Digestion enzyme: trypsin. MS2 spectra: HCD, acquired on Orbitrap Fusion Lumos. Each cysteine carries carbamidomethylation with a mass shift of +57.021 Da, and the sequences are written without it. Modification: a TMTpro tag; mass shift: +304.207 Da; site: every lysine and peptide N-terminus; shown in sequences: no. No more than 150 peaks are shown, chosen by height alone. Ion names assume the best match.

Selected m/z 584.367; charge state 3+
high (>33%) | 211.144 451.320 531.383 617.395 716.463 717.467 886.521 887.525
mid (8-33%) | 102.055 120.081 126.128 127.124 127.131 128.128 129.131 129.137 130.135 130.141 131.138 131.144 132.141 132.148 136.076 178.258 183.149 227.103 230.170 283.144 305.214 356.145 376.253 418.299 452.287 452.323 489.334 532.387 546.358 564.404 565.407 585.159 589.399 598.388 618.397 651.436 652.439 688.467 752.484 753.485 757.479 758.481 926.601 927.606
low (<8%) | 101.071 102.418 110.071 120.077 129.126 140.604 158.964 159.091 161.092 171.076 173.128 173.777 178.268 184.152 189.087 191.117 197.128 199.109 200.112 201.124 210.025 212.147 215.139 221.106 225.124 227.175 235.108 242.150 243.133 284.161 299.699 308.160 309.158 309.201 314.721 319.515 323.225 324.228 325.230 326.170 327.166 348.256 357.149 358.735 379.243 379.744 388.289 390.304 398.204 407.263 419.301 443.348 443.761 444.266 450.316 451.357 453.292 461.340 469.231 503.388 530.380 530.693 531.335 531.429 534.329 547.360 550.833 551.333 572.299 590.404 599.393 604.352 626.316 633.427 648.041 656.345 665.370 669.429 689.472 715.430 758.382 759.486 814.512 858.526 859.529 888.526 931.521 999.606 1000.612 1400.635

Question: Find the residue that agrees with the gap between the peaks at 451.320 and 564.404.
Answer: The gap equals 113.084 and corresponds to leucine or isoleucine (L/I), which has a residue mass of 113.084.

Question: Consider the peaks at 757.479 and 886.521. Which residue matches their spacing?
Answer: Peak-to-peak difference 129.042; matches glutamate (E), residue mass 129.043.

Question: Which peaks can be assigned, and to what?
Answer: 451.320 = y1 +K, 564.404 = y2 +L, 651.436 = y3 +S, 752.484 = y4 +T, 418.299 = b1 +I, 531.383 = b2 +L, 757.479 = b4 +PE, 886.521 = b5 +E, 999.606 = b6 +I, 633.427 = y3-H2O, 390.304 = a1, 503.388 = a2, 858.526 = a5, 356.145 = int(PEE), 469.231 = int(LPEE), 102.055 = imm(E), 305.214 = tag ion, 126.128 = tag reporter, 127.124 = tag reporter, 127.131 = tag reporter, 128.128 = tag reporter, 129.126 = tag reporter, 129.131 = tag reporter, 129.137 = tag reporter, 130.135 = tag reporter, 130.141 = tag reporter, 131.138 = tag reporter, 131.144 = tag reporter, 132.141 = tag reporter, 132.148 = tag reporter, 357.149 = int(PEE) iso1, 419.301 = b1 iso1, 452.323 = y1 iso1, 532.387 = b2 iso1, 565.407 = y2 iso1, 652.439 = y3 iso1, 753.485 = y4 iso1, 758.481 = b4 iso1, 759.486 = b4 iso2, 859.529 = a5 iso1, 887.525 = b5 iso1, 888.526 = b5 iso2, 1000.612 = b6 iso1

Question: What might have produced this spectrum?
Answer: {"ILPEEITSLK": 0.99}

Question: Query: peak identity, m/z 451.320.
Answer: Peak at m/z 451.320, assigned y1: the last residue (K), charge 1+.

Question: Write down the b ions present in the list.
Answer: b1, b2, b4, b5 and b6.

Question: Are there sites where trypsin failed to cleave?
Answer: Missed sites: 0.

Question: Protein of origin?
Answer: Leucine-rich repeat-containing protein 40 (Lrrc40, Q9CRC8), residues 142 to 151.